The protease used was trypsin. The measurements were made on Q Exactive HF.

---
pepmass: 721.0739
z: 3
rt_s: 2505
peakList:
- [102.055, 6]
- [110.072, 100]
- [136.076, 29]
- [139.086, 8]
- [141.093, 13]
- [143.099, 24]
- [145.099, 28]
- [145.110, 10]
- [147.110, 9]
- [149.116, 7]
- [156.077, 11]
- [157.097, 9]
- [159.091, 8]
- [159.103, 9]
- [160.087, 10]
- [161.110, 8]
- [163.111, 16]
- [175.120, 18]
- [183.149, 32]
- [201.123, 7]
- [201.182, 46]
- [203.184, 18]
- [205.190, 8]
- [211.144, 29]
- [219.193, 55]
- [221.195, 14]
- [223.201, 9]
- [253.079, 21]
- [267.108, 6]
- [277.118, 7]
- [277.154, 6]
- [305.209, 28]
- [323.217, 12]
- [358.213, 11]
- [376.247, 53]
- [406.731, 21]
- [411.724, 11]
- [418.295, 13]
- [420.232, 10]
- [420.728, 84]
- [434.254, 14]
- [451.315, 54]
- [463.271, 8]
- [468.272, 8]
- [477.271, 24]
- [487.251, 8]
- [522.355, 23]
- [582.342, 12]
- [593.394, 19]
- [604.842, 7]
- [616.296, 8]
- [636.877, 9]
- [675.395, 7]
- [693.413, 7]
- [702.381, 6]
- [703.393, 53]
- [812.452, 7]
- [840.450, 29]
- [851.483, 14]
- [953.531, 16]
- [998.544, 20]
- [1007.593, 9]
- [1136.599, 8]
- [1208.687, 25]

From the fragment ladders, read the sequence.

The precursor appears at m/z 721.0739 with charge 3+; its neutral mass is 2160.200 Da.

Beginning at water plus a proton (19.018), read the y ions from the C-terminus:
y1 451.315: +432.297 = K(+304.21)
y2 522.355: +71.040 = A
y3 593.394: +71.039 = A
y5 851.483: +258.089 = maybe E + E
y6 998.544: +147.061 = F
y8 1208.687: +210.143 = possibly L/I + P
Taking the last y ion from MH+ leaves 952.52 = residues left unassigned

b series read N-terminus first; origin at a proton (1.007):
b1 376.247: +375.240 = A with the terminal +304.21
b(n) 703.393: +327.146 = residues left unassigned
b(n) 840.450: +137.057 = H
b(n) 953.531: +113.081 = L/I

These singly charged ions give only part of the sequence: [iTRAQ8plex]-A{327.146}HL{210.143}F{258.089}AAK[iTRAQ8plex]. Mass does not tell L from I, so L stands for either.

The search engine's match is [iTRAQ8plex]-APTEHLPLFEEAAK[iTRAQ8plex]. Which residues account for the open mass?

The gap of 327.146 is PTE, calculated 327.143.
The gap of 210.143 is PL, calculated 210.137.
The gap of 258.089 is EE, calculated 258.085.
Calculated mass 2160.204 Da; observed 2160.200 Da.

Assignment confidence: firm, 99%
Explained peaks:
imm. E	102.055
imm. H	110.072
internal-LP-CO	183.149
internal-LP	211.144
internal-EH	267.108
internal-FE	277.118
internal-PLF	358.213
b1	376.247
b5-H2O 2+	411.724
b5 2+	420.728
y1	451.315
b6-H2O 2+	468.272
b6 2+	477.271
internal-PLFE	487.251
y2	522.355
b8 2+	582.342
y3	593.394
y8 2+	604.842
internal-PLFEE	616.296
a4	675.395
b4	703.393
a5	812.452
b5	840.450
y5	851.483
b6	953.531
y6	998.544
y8	1208.687